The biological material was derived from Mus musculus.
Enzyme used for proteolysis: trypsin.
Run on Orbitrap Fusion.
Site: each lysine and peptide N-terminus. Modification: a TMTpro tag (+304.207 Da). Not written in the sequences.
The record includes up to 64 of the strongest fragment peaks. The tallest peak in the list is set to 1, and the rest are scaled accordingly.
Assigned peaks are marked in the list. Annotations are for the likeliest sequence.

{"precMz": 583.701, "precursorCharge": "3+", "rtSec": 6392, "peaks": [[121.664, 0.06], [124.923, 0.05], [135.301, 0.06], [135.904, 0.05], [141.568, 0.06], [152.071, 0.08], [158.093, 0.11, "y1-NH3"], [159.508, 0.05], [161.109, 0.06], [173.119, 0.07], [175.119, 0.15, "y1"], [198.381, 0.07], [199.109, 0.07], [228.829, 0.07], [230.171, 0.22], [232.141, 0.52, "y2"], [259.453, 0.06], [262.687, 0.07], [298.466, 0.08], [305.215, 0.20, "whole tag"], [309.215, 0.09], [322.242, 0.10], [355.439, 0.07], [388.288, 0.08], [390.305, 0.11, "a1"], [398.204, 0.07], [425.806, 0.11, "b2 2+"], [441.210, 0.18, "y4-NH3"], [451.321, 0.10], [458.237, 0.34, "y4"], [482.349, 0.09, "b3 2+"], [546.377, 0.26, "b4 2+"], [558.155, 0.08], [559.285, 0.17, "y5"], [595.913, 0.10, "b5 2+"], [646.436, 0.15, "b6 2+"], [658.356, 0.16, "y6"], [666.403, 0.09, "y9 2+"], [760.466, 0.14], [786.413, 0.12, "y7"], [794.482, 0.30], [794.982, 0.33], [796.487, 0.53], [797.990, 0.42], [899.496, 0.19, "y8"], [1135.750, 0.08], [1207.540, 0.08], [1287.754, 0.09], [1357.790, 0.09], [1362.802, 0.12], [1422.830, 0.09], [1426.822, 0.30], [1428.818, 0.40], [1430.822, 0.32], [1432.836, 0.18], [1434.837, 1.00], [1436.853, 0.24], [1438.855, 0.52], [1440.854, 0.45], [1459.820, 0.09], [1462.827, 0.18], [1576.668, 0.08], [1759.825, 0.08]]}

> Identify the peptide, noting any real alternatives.
LKLQVTPEGR
Conf.: secure, 99%
Runners-up: nothing close